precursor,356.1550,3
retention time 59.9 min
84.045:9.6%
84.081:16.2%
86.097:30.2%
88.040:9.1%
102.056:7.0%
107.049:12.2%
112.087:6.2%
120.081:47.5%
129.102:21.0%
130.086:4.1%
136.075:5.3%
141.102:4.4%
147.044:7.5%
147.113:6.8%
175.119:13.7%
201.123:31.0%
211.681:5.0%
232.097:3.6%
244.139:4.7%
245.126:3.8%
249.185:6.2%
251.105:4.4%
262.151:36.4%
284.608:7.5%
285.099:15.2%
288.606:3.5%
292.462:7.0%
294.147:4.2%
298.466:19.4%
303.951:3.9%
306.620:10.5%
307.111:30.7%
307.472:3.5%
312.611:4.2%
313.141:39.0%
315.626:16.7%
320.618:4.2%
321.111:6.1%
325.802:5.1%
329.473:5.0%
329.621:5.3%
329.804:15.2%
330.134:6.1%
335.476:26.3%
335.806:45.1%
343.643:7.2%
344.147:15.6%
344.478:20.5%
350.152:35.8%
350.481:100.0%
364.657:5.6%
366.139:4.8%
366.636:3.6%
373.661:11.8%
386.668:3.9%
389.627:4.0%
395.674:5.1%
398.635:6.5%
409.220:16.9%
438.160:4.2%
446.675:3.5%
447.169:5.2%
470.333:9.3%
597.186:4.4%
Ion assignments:
| m/z | ion |
|---|---|
| 84.045 | imm. E-H2O |
| 86.097 | imm. L/I |
| 102.056 | a1 |
| 112.087 | imm. R-NH3 |
| 120.081 | imm. F |
| 175.119 | y1 |
| 244.139 | y2-H2O |
| 245.126 | y2-NH3 |
| 262.151 | y2 |
| 288.606 | y4++ |
| 313.141 | y7+++ |
| 350.152 | parent-H2O+++ |
| 350.481 | parent-NH3+++ |
| 386.668 | y6-H2O++ |
| 395.674 | y6++ |
| 409.220 | y3 |
Candidate: EFTLEFSR + a calcium ion in place of two protons (+37.947 Da) (site open)
Assignment confidence: 50%
Lower-ranked matches: something unlisted (50%)

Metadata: Sample source (organism): Mus musculus. The protease here was trypsin. Instrument and fragmentation method: Q Exactive HF, HCD.